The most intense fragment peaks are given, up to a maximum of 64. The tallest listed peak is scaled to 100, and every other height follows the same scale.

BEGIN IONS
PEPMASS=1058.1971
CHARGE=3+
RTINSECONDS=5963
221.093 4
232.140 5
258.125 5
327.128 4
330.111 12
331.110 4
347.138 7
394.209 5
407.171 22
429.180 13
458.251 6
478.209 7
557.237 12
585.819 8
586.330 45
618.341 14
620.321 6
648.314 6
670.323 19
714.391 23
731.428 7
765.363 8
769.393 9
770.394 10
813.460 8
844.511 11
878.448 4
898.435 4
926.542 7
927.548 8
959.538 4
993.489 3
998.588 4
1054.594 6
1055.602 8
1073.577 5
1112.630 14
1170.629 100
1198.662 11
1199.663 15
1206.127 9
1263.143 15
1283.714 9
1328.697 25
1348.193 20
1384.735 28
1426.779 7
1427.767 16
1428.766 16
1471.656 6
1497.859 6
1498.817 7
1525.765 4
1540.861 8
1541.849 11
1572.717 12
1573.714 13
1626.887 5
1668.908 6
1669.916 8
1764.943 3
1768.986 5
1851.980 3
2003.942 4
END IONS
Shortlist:
1) GYWAGLDASAQTTSHELTIPNDLIGCIIGR	very high, 99%
Calculated mass: 3171.5659 Da
Explained intensity: 40%
Backbone bonds with an ion: 14 of 29
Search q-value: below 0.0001
Protein: Poly(rC)-binding protein 2 (Pcbp2, Q61990)
Position in protein: 273-302
Residues whose order the peaks leave open: G1-Y2, G5-L6, D7-H15, L17-T18, G25-I28, G29-R30
Explained peaks: 1170.63 -> y11 | 714.39 -> y7-NH3 | 407.17 -> b3 | 1348.19 -> y26 2+ | 1263.14 -> y24 2+ | 618.34 -> y6 | 844.51 -> y8 | 1283.71 -> y12 | 585.82 -> y11 2+ | 478.21 -> b4 | 731.43 -> y7 | 648.31 -> b6 | 1497.86 -> y14 | 620.32 -> a6 | 1626.89 -> y15 | 232.14 -> y2 | 258.13 -> internal WA | 1073.58 -> y10 | 327.13 -> internal PND | 959.54 -> y9 | 221.09 -> b2

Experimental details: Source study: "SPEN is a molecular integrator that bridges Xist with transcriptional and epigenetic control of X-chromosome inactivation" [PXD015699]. Material from Mus musculus was analysed. Enzyme: trypsin. Acquisition details: instrument Q Exactive HF-X, fragmentation HCD.